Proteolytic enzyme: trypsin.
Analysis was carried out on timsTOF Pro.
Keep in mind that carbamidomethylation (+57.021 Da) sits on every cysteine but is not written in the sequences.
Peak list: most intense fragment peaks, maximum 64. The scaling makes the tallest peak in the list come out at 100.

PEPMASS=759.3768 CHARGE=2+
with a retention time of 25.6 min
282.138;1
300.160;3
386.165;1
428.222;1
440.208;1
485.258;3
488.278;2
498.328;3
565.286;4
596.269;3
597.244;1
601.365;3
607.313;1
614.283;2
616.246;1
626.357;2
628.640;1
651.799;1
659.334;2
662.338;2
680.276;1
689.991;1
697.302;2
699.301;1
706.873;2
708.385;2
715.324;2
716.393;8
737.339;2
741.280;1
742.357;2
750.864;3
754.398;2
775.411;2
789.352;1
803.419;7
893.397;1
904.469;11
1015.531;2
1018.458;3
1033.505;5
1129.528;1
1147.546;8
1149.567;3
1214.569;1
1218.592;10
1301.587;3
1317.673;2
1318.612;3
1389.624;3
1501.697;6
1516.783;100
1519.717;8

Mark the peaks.
488.28 = y(4)+, 601.37 = y(5)+, 716.39 = y(6)+, 803.42 = y(7)+, 904.47 = y(8)+, 1033.51 = y(9)+, 1147.55 = y(10)+, 1218.59 = y(11)+, 1317.67 = y(12)+, 659.33 = y(12)++, 300.16 = b(3)+, 614.28 = b(6)+, 715.32 = b(7)+, 1129.53 = y(10)-H2O+, 565.29 = y(10)-H2O++, 596.27 = b(6)-H2O+, 597.24 = b(6)-NH3+, 697.30 = b(7)-H2O+, 750.86 = parent-NH3++

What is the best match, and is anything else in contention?
EAVANETSDLAELR
Confidence in the match: very high, 99%

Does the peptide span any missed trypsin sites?
None present.

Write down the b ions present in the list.
b3, b6 and b7.